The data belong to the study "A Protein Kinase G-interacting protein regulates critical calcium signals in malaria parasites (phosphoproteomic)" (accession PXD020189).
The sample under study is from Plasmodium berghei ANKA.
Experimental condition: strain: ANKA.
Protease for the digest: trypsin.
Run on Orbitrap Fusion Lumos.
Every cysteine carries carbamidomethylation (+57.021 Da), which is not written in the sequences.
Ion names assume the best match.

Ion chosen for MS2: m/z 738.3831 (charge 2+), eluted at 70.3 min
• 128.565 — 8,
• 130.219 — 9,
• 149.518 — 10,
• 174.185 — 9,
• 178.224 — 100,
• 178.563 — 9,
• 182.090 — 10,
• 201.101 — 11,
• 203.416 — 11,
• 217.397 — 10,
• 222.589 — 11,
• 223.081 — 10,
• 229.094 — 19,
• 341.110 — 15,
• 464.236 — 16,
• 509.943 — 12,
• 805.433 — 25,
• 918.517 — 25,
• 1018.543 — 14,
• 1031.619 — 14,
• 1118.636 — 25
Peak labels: y4 at 464.236 | y7 +DII at 805.433 | y8 +L at 918.517 | y10 +SL at 1118.636 | b3 +GGN at 229.094 | b4-NH3 at 341.110 | a3 at 201.101
Best hit: GGNESLLDIITSEK
ID confidence: good, 90%
Runners-up: none
Molecular formula: C62H106N16O25 | Calculated monoisotopic mass: 1474.7515 Da | Precursor mass error: +0.1 ppm | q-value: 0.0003 | Protein match: LCCL domain-containing protein (PBANKA_1300700, A0A509API0) | Location: 847-860 | Species: Plasmodium berghei | Neutral mass: 1474.752 Da | Order taken from the database: G1-N3, S5-L6, D8-I10, T11-K14